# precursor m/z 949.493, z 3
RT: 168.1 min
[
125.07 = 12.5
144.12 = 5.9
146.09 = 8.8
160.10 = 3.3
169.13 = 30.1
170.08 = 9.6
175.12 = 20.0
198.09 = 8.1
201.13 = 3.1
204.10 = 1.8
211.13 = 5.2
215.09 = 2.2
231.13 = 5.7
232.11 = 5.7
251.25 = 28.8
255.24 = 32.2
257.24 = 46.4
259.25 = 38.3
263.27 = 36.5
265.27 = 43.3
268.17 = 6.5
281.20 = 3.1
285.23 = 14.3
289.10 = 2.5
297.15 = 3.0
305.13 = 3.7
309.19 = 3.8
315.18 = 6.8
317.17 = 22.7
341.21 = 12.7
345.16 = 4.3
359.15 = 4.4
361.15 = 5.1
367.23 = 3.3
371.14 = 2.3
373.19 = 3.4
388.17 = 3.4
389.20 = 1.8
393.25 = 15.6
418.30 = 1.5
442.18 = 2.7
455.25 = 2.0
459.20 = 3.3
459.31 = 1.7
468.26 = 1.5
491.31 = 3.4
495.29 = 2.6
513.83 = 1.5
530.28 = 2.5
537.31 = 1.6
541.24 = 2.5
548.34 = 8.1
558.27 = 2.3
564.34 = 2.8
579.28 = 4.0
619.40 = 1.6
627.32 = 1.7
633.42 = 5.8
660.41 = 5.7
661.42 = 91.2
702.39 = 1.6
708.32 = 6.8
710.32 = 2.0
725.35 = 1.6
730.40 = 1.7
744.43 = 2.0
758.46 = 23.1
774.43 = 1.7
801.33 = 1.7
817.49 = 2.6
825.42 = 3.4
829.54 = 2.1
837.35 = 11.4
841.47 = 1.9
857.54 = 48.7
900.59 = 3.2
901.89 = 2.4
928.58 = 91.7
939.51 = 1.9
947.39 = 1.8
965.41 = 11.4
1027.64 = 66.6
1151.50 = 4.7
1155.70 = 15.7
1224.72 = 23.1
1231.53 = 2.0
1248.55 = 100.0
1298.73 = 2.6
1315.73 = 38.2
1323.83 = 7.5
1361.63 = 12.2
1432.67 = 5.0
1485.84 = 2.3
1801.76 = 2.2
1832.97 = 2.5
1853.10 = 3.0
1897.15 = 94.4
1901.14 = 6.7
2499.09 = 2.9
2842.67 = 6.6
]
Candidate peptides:
* (+304.21)-SVGLPVAVQC(+57.02)VALPWQEEMC(+57.02)LR (near certain)
Modifications: a TMTpro tag on the N-terminus, carbamidomethylation on C10 and carbamidomethylation on C20
Elemental formula: C119[13C]7H205N31[15N]2O35S3
Share of listed intensity explained: 48%
Cleavages seen: 17 of 21
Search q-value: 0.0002
From protein: Fatty-acid amide hydrolase 1 (Faah, G3GYM8)
Location: 542-563
Taxon: Cricetulus griseus
Measured neutral mass: 2845.457 Da
Residues the ladder does not order: S1-V2, E18-L21
Peak labels:
175.12	y1
268.17	int(GLP)
367.23	int(VGLP)
388.17	int(VQC(+57.02))
459.20	int(AVQC(+57.02))
468.26	int(ALPW)
491.31	b2
495.29	int(PVAVQ)
541.24	int(PWQE)
548.34	b3
633.42	a4
661.42	b4
708.32	y5
758.46	b5
837.35	y6
857.54	b6
928.58	b7
965.41	y7
1027.64	b8
1151.50	y8
1155.70	b9
1231.53	y9-NH3
1248.55	y9
1315.73	b10
1361.63	y10
1432.67	y11
1485.84	b12

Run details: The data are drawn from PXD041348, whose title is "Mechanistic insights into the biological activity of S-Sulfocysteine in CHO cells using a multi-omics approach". Sampled organism(s): Cricetulus griseus. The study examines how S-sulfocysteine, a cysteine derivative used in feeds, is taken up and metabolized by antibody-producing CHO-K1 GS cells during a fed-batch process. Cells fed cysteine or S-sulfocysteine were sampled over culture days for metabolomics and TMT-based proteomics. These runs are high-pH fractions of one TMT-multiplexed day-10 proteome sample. Digestion: trypsin. For these measurements the instrument was timsTOF Pro.